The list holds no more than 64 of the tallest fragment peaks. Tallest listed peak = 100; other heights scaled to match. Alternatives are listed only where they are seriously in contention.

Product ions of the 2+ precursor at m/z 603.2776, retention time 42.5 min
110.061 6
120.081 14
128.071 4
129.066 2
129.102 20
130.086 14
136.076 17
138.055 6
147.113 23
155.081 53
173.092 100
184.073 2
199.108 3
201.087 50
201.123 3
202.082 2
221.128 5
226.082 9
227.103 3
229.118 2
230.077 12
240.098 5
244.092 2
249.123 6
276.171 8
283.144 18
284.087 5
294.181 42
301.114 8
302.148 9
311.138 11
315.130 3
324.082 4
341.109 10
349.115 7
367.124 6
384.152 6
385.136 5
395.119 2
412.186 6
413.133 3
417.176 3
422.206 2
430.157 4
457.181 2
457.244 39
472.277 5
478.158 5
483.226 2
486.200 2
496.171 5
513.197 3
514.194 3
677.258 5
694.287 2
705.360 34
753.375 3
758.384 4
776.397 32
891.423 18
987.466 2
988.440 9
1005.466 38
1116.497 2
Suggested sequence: AENN[Deamidated]ATFYFK, probability 0.99
PTMs: deamidation on N4 | Theoretical neutral mass: 1204.5401 Da | Explained intensity: 75% | Source protein: Kininogen-1 (KNG1, P01042) | Position in protein: 291-300 | Taxon: Homo sapiens | Stretches of unproven order: A1-E2, T6-F7
Fragment assignments: 173.092 a(2), 201.087 b(2), 294.181 y(2), 457.244 y(3), 1005.466 y(8), 705.360 y(5), 776.397 y(6), 147.113 y(1), 129.102 y(1)-H2O, 891.423 y(7), 283.144 internal-FY-CO, 136.076 immonium Y, 130.086 y(1)-NH3, 120.081 immonium F, 230.077 internal-NN[Deamidated], 311.138 internal-FY, 226.082 internal-EN-H2O, 988.440 y(8)-NH3, 276.171 y(2)-H2O, 301.114 internal-NN[Deamidated]A, 249.123 internal-TF, 412.186 internal-TFY, 221.128 internal-TF-CO, 430.157 b(4), 758.384 y(6)-H2O, 315.130 b(3), 413.133 b(4)-NH3, 483.226 internal-ATFY, 202.082 internal-NN[Deamidated]-CO, 244.092 internal-EN, 987.466 y(8)-H2O, 1116.497 y(9)-H2O

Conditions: Species of origin: Homo sapiens. Ion dissociation was performed by HCD.